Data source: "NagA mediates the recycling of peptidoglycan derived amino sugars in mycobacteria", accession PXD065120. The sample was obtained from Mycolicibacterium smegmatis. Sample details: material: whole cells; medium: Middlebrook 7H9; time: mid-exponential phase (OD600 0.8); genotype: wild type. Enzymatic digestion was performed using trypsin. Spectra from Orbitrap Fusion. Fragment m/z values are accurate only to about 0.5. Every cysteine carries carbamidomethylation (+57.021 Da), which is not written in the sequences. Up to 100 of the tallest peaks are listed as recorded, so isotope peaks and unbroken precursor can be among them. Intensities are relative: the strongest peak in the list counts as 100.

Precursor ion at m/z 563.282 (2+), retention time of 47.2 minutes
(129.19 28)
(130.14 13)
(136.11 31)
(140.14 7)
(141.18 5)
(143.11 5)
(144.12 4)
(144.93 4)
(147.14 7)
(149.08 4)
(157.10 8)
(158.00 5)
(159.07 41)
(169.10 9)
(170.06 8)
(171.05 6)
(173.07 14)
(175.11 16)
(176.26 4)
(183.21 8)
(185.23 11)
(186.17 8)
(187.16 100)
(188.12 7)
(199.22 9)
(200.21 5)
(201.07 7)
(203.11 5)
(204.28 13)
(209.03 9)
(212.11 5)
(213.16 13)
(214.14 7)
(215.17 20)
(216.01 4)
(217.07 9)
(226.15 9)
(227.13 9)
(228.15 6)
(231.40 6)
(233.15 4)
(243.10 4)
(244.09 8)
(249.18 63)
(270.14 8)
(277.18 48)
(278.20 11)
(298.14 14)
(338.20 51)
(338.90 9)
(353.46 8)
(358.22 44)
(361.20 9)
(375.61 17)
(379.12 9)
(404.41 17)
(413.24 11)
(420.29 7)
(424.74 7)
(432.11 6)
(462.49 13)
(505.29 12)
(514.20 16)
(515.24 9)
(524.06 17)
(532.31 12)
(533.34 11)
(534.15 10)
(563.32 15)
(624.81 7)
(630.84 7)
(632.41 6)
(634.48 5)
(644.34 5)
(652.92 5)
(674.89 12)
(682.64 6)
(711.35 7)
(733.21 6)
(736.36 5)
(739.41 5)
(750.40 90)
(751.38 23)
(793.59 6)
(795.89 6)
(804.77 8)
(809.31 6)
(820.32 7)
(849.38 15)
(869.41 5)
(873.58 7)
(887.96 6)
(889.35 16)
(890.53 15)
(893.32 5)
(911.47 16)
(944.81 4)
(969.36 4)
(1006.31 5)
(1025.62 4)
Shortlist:
- YLVPEADYR 0.99
PTMs: none
Chemical formula: C52H76N12O16
Theoretical neutral mass: 1124.5502 Da
Bond coverage: 4 of 8
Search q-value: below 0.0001
Species: Mycolicibacterium smegmatis
Precursor neutral mass: 1124.549 Da
Marked peaks: 157.10 is y(1)-H2O | 175.11 is y(1) | 249.18 is a(2) | 277.18 is b(2) | 338.20 is y(2) | 358.22 is b(3)-H2O | 750.40 is y(6) | 751.38 is y(6) iso1 | 849.38 is y(7)